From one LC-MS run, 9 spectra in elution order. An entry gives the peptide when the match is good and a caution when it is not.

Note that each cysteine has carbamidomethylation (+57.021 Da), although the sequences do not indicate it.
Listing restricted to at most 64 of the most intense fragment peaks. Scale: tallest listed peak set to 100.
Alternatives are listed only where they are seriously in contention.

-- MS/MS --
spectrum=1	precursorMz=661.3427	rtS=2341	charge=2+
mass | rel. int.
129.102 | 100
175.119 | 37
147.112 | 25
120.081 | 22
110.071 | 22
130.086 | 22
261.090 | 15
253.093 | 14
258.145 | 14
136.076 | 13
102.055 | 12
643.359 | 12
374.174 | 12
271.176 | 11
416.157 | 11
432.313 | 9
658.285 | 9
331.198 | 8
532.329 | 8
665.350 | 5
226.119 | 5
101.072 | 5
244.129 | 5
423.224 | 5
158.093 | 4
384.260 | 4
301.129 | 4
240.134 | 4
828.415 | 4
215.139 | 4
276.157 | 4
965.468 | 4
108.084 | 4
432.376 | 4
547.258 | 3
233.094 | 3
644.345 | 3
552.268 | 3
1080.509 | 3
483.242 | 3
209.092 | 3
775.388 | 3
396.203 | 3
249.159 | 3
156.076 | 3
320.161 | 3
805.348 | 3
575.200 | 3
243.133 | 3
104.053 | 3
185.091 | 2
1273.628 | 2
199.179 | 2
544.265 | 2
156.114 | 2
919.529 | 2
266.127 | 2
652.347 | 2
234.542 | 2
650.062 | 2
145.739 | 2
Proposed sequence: LKDHYLEFEK
Match probability: 0.99
Calculated mass: 1320.6714 Da | Species: Mus musculus
Assignments:
mz,ion
102.06,imm(E)
110.07,imm(H)
120.08,imm(F)
129.10,y1-18
130.09,y1-17
136.08,imm(Y)
147.11,y1
258.15,y2-18
276.16,y2
320.16,b5-18^2+
416.16,DHY internal
423.22,y3
483.24,y7^2+
552.27,y4
652.35,precursor-18^2+
665.35,y5
828.42,y6
965.47,y7
1080.51,y8

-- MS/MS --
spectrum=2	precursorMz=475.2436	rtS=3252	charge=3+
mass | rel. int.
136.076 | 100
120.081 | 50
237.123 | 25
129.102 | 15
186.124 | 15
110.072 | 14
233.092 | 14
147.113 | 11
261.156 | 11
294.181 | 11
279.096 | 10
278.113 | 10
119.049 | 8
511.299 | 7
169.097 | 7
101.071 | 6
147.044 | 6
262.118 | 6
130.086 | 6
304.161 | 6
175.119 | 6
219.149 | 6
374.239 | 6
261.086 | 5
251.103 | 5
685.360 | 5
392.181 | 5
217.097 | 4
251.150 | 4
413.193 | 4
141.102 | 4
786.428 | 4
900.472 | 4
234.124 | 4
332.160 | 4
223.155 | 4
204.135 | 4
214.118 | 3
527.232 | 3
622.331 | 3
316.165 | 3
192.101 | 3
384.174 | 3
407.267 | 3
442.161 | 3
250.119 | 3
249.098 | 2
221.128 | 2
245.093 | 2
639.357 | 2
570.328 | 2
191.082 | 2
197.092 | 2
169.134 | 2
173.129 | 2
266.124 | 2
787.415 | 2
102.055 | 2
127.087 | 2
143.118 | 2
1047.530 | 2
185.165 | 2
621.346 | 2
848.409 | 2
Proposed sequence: YNVFNFQHIGGK
Match probability: 0.99
Calculated mass: 1422.7044 Da | Species: Mus musculus
Assignments:
mz,ion
101.07,imm(Q)
110.07,imm(H)
120.08,imm(F)
129.10,y1-18
130.09,y1-17
136.08,imm(Y)
147.11,y1
186.12,y2-18
204.14,y2
214.12,NV internal
223.16,HI-28 internal
234.12,FN-28 internal
250.12,a2
251.15,HI internal
261.09,b2-17
261.16,y3
262.12,FN internal
266.12,QH internal
278.11,b2
374.24,y4
413.19,FQH internal
511.30,y5
527.23,NFQH internal
622.33,y6-17
639.36,y6
786.43,y7
900.47,y8
1047.53,y9

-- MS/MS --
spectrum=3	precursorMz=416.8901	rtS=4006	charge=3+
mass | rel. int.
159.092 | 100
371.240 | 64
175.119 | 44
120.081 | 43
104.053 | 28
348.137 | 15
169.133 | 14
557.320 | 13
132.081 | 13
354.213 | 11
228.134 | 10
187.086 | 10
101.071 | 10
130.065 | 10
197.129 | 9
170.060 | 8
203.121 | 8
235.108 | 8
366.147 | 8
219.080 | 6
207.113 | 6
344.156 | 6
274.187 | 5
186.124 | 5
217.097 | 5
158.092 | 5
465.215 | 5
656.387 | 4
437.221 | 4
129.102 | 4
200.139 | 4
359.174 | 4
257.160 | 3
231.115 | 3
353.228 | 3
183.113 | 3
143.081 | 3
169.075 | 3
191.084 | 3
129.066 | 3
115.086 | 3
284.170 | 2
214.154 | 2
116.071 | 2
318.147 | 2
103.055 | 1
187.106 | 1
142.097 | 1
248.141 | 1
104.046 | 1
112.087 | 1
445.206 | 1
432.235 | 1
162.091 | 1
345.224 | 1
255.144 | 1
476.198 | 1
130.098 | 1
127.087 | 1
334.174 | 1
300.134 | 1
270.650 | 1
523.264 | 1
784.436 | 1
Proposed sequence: FSMVQVWPVR
Match probability: 0.99
Calculated mass: 1247.6485 Da | Species: Mus musculus
Assignments:
mz,ion
101.07,imm(Q)
104.05,imm(M)
112.09,imm(R-17)
120.08,imm(F)
158.09,y1-17
159.09,imm(W)
169.13,PV-28 internal
175.12,y1
186.12,y3^2+
191.08,SM-28 internal
197.13,PV internal
200.14,VQ-28 internal
203.12,MV-28 internal
207.11,a2
217.10,b2-18
219.08,SM internal
228.13,VQ internal
231.12,MV internal
235.11,b2
257.16,y2-17
270.65,y4-17^2+
274.19,y2
318.15,SMV internal
348.14,b3-18
353.23,y3-18
354.21,y3-17
359.17,MVQ internal
366.15,b3
371.24,y3
437.22,a4
465.22,b4
557.32,y4
656.39,y5

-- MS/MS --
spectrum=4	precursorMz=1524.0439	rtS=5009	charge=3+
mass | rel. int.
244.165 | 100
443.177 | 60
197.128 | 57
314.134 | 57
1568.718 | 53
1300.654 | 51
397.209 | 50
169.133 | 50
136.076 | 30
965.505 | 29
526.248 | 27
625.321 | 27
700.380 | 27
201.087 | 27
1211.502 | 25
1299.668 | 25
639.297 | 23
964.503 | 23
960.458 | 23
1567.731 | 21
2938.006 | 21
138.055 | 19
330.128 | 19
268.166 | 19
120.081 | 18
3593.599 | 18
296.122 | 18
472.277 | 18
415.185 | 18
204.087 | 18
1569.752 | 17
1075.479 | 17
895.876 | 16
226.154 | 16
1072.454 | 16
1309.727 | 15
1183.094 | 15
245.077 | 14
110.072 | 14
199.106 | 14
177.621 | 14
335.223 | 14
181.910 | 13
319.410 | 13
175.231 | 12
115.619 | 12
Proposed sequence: ITVEEALAHPYLEQYYDPTDEPVAEEPFTFDMELDDLPK
Match probability: 0.60
Assignments:
mz,ion
110.07,imm(H)
120.08,imm(F)
136.08,imm(Y)
197.13,b2-18
226.15,y2-18
244.17,y2
296.12,DPT-18 internal
314.13,DPT internal
330.13,EEA internal
443.18,PTDE internal
472.28,y4
526.25,PVAEE internal
625.32,b6-18
639.30,PTDEPV internal
700.38,y6
960.46,y8
964.50,b9
1075.48,y9
1567.73,y13
3593.60,b31-17

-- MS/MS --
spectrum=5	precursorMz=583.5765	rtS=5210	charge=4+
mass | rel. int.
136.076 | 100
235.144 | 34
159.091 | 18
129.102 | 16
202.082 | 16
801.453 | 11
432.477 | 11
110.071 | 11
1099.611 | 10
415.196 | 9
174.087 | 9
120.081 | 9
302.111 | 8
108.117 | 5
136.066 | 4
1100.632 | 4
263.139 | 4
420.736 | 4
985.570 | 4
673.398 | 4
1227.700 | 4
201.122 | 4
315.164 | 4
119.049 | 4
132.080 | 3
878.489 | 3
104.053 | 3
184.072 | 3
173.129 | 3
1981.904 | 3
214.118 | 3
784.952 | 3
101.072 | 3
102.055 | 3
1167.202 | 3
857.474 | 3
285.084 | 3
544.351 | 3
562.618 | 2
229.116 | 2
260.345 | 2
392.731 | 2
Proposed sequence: YVNSIWDLLKNAIQEIQRK
Match probability: 0.90
Calculated mass: 2330.2747 Da
Assignments:
mz,ion
102.06,imm(E)
129.10,y1-18
136.08,imm(Y)
159.09,imm(W)
174.09,NS-28 internal
184.07,NS-18 internal
201.12,SI internal
202.08,NS internal
214.12,VN internal
229.12,DL internal
235.14,a2
263.14,b2
302.11,WD internal
315.16,NSI internal
415.20,IWD internal
544.35,y4
673.40,y5
784.95,y13^2+
801.45,y6
985.57,y8
1099.61,y9
1227.70,y10

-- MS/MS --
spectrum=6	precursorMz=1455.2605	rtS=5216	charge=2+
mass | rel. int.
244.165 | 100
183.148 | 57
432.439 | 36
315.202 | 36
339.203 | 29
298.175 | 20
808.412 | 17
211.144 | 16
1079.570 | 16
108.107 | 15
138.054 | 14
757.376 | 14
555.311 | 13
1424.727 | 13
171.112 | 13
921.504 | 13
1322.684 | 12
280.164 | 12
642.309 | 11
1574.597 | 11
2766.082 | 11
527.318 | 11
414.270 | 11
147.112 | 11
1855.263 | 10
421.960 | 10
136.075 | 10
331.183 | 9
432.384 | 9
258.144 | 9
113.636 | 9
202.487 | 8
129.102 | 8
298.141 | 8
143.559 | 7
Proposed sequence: LGAPISSGLSDLFDLTSGVGTLSGSYVAPK
Match probability: 0.90
Calculated mass: 2908.5070 Da | Species: Mus musculus
Assignments:
mz,ion
129.10,y1-18
136.08,imm(Y)
147.11,y1
171.11,b2
183.15,PI-28 internal
211.14,PI internal
244.17,y2
258.14,SGL internal
298.18,y3-17
315.20,y3
339.20,b4
414.27,y4
555.31,PISSGL internal
808.41,y8
921.50,y9
1079.57,y11
1322.68,y14

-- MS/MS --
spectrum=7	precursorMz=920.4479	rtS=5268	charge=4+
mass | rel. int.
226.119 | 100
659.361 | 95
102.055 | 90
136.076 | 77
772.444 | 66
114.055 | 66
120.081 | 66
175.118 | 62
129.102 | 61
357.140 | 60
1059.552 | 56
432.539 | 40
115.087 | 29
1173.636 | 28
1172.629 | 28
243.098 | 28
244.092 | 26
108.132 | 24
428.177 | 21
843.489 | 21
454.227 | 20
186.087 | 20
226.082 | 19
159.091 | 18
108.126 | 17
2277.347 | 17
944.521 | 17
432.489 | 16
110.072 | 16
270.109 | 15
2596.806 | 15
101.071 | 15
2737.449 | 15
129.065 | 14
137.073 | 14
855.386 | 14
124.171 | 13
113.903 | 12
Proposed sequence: [+42.0106]-AENADDDLNSNLLHAPYLTGDPQLDTAIGQWLR
Match probability: 0.90
Calculated mass: 3677.7598 Da | Species: Mus musculus
Assignments:
mz,ion
101.07,imm(Q)
102.06,imm(E)
110.07,imm(H)
114.06,b1
136.08,imm(Y)
159.09,imm(W)
175.12,y1
186.09,NA internal
226.08,EN-18 internal
226.12,PQ internal
243.10,b2
244.09,EN internal
270.11,GDP internal
357.14,b3
428.18,b4
454.23,DPQL internal
659.36,y5
772.44,y6
843.49,y7
944.52,y8
1059.55,y9
1172.63,y10
1173.64,y10 M+1

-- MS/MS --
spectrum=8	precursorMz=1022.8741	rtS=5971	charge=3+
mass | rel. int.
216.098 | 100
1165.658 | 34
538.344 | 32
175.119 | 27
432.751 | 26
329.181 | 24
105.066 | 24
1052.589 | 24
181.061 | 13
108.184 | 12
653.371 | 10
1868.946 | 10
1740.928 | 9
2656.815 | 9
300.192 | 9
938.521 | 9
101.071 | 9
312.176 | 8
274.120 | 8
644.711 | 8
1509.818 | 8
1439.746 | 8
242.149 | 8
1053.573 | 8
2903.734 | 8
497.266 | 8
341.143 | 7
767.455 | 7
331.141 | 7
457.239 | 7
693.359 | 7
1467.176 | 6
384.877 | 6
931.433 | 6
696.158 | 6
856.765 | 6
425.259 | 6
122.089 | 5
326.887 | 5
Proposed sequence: SQLQSVLLCGIETQACILNTALDLLHR
Match probability: 0.90
Calculated mass: 3065.6002 Da | Species: Mus musculus
Assignments:
mz,ion
101.07,imm(Q)
175.12,y1
216.10,b2
242.15,QL internal
274.12,LC internal
300.19,SVL internal
312.18,y2
329.18,b3
331.14,LCG internal
425.26,y3
457.24,b4
538.34,y4
653.37,y5
1052.59,y9
1165.66,y10
1509.82,y13

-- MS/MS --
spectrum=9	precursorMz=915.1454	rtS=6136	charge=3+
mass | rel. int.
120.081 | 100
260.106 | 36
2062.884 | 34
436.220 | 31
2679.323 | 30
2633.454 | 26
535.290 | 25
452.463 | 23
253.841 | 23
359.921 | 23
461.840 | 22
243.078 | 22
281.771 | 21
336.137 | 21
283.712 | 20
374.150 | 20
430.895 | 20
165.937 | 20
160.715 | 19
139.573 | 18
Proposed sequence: VCNILTTLQNAFITSANTFVVGMTK
Match probability: 0.60
Assignments:
mz,ion
120.08,imm(F)
260.11,b2
374.15,b3
436.22,y4
535.29,y5

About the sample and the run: The sample is from Mus musculus. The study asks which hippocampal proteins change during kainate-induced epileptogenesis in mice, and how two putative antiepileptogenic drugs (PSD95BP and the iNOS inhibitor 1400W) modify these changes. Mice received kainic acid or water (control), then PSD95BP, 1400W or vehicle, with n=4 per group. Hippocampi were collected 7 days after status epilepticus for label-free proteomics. Digestion protease: trypsin. MS used: Q Exactive.